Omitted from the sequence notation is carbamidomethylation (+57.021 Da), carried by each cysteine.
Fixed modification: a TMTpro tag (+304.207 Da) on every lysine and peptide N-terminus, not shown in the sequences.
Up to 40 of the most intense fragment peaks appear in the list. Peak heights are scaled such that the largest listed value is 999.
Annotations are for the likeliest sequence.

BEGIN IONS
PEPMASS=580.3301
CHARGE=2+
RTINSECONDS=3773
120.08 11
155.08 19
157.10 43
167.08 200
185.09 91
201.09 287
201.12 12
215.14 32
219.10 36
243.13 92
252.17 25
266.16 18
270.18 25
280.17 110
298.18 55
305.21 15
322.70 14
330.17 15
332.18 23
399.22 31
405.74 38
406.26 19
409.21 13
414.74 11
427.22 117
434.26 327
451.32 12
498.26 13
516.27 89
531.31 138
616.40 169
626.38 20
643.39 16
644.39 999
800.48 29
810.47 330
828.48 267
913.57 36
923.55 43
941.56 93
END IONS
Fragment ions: int(PS-CO) = 157.10, int(PS-H2O) = 167.08, int(PS) = 185.09, y2-H2O = 201.09, int(SL) = 201.12, int(LE-CO) = 215.14, y2 = 219.10, int(LE) = 243.13, int(LPS-H2O) = 280.17, int(LPS) = 298.18, intact tag = 305.21, int(SLE) = 330.17, y3 = 332.18, a1 = 406.26, int(PSLE) = 427.22, b1 = 434.26, y5-H2O = 498.26, y5 = 516.27, b2 = 531.31, a3 = 616.40, b3-H2O = 626.38, b3 = 644.39, a5 = 800.48, b5-H2O = 810.47, b5 = 828.48, a6 = 913.57, b6-H2O = 923.55, b6 = 941.56
Call: EPLPSLEA
Reliability: 0.90
Also possible: EPIPSLEA (0.05)
The I/L forms fit the peaks equally well.
Elemental formula: C46[13C]7H87N9[15N]2O17
Calculated mass: 1158.6457 Da
Precursor mass error: -0.0 ppm
Backbone bonds with an ion: 5 of 7
Precursor neutral mass: 1158.646 Da
Stretches of unproven order: P4-S5, E7-A8

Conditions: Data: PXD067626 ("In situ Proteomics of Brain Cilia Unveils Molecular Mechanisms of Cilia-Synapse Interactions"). Derived from Mus musculus. The sample: extract: streptavidin-enriched biotinylated proteins; fraction: fraction 3. Peptides were generated by digestion with trypsin. The fragments were produced by HCD.